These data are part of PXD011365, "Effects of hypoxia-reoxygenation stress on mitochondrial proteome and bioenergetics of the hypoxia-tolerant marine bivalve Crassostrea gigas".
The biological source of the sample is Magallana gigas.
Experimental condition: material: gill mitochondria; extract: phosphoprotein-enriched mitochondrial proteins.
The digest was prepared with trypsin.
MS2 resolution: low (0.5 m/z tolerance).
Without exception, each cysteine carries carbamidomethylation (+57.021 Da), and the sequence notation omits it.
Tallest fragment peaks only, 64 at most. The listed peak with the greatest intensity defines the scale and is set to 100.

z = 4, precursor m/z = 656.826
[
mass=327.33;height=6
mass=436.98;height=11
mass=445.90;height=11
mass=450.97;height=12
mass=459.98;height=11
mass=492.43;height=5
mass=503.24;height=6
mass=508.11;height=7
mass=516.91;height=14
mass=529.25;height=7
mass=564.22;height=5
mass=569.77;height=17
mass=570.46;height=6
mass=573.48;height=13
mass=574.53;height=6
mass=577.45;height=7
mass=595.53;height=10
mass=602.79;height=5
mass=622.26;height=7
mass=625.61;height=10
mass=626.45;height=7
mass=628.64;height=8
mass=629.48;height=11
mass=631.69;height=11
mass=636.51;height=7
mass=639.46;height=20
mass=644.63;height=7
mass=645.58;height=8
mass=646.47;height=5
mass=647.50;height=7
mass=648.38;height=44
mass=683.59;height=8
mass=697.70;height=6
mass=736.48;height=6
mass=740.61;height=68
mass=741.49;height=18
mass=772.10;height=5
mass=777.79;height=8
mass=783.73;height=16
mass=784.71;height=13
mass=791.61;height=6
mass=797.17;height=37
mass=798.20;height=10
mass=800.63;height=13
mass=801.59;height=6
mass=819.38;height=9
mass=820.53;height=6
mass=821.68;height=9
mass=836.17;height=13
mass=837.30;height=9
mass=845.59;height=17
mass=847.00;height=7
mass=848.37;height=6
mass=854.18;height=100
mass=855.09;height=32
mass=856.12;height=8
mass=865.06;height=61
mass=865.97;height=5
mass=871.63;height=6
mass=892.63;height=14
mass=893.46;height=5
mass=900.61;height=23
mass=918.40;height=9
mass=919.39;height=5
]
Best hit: FEKDPDSVNLDDEHPNVISNVLK
Confidence: 90%
Modified residues: none
Molecular formula: C114H178N30O41
Theoretical neutral mass: 2623.2766 Da
Matched intensity: 35%
Backbone bonds with an ion: 6 of 22
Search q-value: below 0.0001
Precursor neutral mass: 2623.275 Da
Fragment annotation:
459.98 → b8^2
503.24 → b4-17
516.91 → b9^2
569.77 → y15^3
573.48 → b10^2
625.61 → y11^2
740.61 → y13^2
797.17 → y14^2
819.38 → b7
821.68 → b14^2
854.18 → y15^2
918.40 → b8
919.39 → b8 isotope